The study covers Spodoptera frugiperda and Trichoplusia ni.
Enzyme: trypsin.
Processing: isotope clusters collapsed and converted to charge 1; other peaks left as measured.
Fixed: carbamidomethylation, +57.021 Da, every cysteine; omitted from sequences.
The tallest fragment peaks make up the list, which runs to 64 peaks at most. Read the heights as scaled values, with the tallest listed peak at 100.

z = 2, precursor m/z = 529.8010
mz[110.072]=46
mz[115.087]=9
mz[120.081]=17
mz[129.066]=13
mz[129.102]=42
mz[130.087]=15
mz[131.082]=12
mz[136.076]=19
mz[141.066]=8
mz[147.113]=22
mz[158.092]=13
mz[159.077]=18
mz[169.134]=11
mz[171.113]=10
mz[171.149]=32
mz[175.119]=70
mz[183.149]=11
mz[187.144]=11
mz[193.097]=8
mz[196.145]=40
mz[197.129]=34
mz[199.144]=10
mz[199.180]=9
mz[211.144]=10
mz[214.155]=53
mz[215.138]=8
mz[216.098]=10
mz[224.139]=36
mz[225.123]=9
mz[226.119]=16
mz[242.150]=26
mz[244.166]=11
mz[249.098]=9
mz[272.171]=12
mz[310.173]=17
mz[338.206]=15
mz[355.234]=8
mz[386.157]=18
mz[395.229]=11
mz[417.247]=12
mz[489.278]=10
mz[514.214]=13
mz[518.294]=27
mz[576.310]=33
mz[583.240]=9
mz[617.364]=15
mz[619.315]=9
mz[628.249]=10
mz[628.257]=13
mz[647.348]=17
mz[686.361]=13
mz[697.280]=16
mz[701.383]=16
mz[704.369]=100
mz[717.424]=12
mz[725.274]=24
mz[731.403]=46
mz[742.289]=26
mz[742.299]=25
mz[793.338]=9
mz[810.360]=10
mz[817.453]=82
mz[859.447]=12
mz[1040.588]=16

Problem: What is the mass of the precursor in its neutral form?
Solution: Evaluating 2 × (m/z − 1.00728) gives 1057.587 Da.

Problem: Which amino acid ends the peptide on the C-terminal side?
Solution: Residue: arginine (R).

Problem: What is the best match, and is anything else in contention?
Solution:
1) QLIGASTAAAR, probability 99%

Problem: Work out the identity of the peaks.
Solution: 158.092 y1-NH3, 175.119 y1, 214.155 a2, 216.098 internal GAS, 224.139 b2-H2O, 225.123 b2-NH3, 242.150 b2, 338.206 b3-NH3, 355.234 b3, 395.229 b4-NH3, 489.278 y5, 576.310 y6, 647.348 y7, 686.361 y8-H2O, 704.369 y8, 817.453 y9

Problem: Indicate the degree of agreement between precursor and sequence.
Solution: The calculated m/z is 529.8013, so the error is -0.5 ppm.